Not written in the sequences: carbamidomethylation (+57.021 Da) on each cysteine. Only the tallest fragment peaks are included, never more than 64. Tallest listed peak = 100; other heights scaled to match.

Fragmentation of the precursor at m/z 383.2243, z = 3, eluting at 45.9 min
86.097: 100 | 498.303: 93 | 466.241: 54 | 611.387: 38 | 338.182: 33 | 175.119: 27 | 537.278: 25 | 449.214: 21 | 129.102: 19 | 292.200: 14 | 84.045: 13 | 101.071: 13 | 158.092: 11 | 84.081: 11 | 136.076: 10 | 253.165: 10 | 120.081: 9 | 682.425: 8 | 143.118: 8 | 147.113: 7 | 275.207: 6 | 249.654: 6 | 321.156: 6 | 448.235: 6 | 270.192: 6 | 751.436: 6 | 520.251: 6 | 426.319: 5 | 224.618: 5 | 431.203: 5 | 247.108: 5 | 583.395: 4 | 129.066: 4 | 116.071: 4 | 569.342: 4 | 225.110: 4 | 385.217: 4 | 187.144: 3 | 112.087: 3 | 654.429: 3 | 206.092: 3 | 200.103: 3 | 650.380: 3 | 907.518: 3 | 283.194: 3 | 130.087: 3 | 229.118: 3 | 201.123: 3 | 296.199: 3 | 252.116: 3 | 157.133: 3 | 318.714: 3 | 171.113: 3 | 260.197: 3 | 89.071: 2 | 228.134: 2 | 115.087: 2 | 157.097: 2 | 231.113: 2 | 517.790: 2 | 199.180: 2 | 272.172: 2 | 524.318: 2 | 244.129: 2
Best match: LRLDLAQYR (confidence 0.99)
Chemical formula: C51H86N16O14; Mass error: +0.1 ppm; Matched intensity: 75%; Cleavages seen: 7 of 8; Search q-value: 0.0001; Neutral mass: 1146.651 Da; Stretches of unproven order: L3-D4
What each peak is: 84.045 Q-NH3 immonium | 86.097 L/I immonium | 101.071 Q immonium | 112.087 R-NH3 immonium | 136.076 Y immonium | 158.092 y1-NH3 | 175.119 y1 | 200.103 internal AQ | 201.123 internal LD-CO | 225.110 y3-NH3(2+) | 229.118 internal LD | 249.654 b4(2+) | 253.165 b2-NH3 | 270.192 b2 | 321.156 y2-NH3 | 338.182 y2 | 385.217 internal RLD | 449.214 y3-NH3 | 466.241 y3 | 498.303 b4 | 517.790 y8(2+) | 520.251 y4-NH3 | 537.278 y4 | 583.395 a5 | 611.387 b5 | 654.429 a6 | 682.425 b6

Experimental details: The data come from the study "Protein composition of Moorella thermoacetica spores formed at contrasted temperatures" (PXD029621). This sample is of Moorella thermoacetica ATCC 39073 origin. Experimental condition: strain: ATCC 39073; material: spores; treatment: sporulation at 55 °C; medium: meat liver agar; extract: total spore protein extract. Protein digestion was performed with trypsin. Tandem mass spectra were obtained on Exactive Plus by means of HCD fragmentation.